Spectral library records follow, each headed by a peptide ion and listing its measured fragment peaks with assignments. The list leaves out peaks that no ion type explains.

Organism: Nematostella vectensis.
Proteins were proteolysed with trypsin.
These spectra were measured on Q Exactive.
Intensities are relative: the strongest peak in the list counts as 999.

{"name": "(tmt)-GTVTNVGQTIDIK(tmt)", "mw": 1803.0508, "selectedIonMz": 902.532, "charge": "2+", "m_z": [101.071, 230.169, 259.196, 287.191, 360.243, 376.275, 388.238, 459.312, 487.306, 489.358, 560.359, 588.353, 604.385, 674.402, 684.382, 702.396, 717.467, 773.469, 801.463, 818.515, 858.485, 986.542, 1003.595, 1087.596, 1102.660, 1200.681, 1216.716, 1298.680, 1315.702, 1317.756], "RelativeIntensity": [41, 956, 41, 164, 100, 639, 322, 172, 271, 999, 38, 197, 247, 69, 46, 470, 102, 108, 249, 116, 115, 123, 245, 82, 48, 66, 39, 57, 230, 71], "annotation": ["immonium Q", "intact tag", "a1", "b1", "a2", "y1", "b2", "a3", "b3", "y2", "a4", "b4", "y3", "a5", "b5-18", "b5", "y4", "a6", "b6", "y5", "b7", "b8", "y7", "b9", "y8", "b10", "y9", "b11-17", "b11", "y10"]}
Estimated confidence: almost certain